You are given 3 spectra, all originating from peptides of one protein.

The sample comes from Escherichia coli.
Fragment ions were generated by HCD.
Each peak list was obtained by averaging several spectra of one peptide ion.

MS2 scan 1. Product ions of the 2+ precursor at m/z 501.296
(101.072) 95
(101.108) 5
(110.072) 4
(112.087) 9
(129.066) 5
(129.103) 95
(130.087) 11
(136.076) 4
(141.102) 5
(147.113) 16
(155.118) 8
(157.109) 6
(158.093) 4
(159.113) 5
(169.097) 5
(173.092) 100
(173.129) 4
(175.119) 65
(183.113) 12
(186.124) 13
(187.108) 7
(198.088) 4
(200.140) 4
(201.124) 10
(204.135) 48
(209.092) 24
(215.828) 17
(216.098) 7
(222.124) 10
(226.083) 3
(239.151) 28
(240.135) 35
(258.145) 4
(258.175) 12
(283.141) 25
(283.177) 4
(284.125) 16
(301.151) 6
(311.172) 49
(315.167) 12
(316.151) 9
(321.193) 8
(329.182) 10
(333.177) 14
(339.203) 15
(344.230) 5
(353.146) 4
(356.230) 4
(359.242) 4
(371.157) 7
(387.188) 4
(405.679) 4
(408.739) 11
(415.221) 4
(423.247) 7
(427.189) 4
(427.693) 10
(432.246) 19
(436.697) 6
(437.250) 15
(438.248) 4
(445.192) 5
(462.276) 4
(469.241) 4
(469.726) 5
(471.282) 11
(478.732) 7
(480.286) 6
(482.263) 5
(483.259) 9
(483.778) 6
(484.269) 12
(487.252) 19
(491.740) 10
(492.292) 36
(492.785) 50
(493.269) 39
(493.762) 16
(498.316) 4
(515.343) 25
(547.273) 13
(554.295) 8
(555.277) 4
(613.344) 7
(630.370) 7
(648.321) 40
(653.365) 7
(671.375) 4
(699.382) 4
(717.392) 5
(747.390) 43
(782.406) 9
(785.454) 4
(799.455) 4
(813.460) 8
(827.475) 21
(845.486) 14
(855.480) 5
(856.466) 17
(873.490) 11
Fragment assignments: 175.119 = y(1), 515.343 = y(4), 258.175 = y(4)^2, 630.370 = y(5), 408.739 = y(7)^2, 873.490 = y(8), 437.250 = y(8)^2, 186.124 = b(2), 487.252 = b(5), 671.375 = b(7), 827.475 = b(8), 157.109 = y(1)-H2O, 158.093 = y(1)-NH3, 498.316 = y(4)-NH3, 613.344 = y(5)-NH3, 855.480 = y(8)-H2O, 856.466 = y(8)-NH3, 169.097 = b(2)-NH3, 469.241 = b(5)-H2O, 653.365 = b(7)-H2O, 101.108 = a(1), 492.292 = precursor-H2O^2, 492.785 = precursor-NH3^2, 112.087 = immonium R-NH3
Sequences that fit: {"KGSVDAIRR": "99%"}

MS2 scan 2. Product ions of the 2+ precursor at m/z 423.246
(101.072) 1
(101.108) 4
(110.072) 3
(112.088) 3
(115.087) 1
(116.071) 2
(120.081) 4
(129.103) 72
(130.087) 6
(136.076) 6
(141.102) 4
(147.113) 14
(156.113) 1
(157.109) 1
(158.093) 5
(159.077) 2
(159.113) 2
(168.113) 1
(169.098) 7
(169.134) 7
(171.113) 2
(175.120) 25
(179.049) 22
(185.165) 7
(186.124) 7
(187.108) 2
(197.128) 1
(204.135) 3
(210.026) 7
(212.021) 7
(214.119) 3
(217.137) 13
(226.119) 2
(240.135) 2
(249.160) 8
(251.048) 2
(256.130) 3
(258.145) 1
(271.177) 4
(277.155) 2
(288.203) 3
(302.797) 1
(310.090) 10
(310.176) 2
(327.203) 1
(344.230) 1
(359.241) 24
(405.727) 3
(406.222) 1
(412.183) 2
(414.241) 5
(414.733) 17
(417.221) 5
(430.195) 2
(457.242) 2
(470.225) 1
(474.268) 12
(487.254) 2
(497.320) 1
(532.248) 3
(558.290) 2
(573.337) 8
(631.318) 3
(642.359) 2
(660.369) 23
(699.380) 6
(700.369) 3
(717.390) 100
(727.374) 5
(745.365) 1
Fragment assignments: 175.120 = y(1), 288.203 = y(2), 359.241 = y(3), 474.268 = y(4), 573.337 = y(5), 660.369 = y(6), 717.390 = y(7), 186.124 = b(2), 487.254 = b(5), 558.290 = b(6), 157.109 = y(1)-H2O, 158.093 = y(1)-NH3, 271.177 = y(2)-NH3, 457.242 = y(4)-NH3, 642.359 = y(6)-H2O, 699.380 = y(7)-H2O, 700.369 = y(7)-NH3, 168.113 = b(2)-H2O, 169.098 = b(2)-NH3, 256.130 = b(3)-NH3, 470.225 = b(5)-NH3, 101.108 = a(1), 414.241 = precursor-H2O^2, 414.733 = precursor-NH3^2, 159.113 = SV-CO internal, 187.108 = SV internal, 112.088 = immonium R-NH3
Sequences that fit: {"KGSVDAIR": "99%"}

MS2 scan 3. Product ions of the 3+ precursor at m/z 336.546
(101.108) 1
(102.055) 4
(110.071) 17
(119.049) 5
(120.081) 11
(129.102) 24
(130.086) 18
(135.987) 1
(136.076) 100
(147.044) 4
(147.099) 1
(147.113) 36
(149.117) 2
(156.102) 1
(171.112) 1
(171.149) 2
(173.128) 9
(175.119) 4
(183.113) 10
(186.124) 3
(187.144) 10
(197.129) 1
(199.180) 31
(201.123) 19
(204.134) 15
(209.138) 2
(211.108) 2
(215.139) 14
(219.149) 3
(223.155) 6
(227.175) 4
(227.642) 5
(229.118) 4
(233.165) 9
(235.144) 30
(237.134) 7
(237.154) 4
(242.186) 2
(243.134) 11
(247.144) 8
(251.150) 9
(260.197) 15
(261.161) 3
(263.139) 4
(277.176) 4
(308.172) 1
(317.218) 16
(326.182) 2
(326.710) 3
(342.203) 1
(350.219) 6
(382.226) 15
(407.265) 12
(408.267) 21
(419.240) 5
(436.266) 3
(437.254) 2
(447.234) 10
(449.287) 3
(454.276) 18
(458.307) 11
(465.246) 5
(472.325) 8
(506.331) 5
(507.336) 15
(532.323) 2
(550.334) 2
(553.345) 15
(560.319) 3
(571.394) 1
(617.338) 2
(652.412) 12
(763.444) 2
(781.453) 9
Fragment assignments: 147.113 = y(1), 204.134 = y(2), 317.218 = y(3), 454.276 = y(4), 227.642 = y(4)^2, 553.345 = y(5), 277.176 = y(5)^2, 652.412 = y(6), 326.710 = y(6)^2, 781.453 = y(7), 261.161 = y(7)^3, 227.175 = b(2), 129.102 = y(1)-H2O, 130.086 = y(1)-NH3, 186.124 = y(2)-H2O, 436.266 = y(4)-H2O, 437.254 = y(4)-NH3, 763.444 = y(7)-H2O, 382.226 = y(7)-H2O^2, 199.180 = a(2), 308.172 = HIG internal, 342.203 = IEV internal, 350.219 = VHI internal, 449.287 = VVHI internal, 465.246 = EVVH internal, 101.108 = immonium K, 102.055 = immonium E, 110.071 = immonium H
Sequences that fit: {"LIEVVHIGK": "99%"}

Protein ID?
Potassium-transporting ATPase ATP-binding subunit (kdpB, P03960).

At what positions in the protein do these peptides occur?
KGSVDAIR (395-402), KGSVDAIRR (395-403), LIEVVHIGK (558-566).

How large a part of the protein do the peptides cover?
18 of its 682 residues (3%).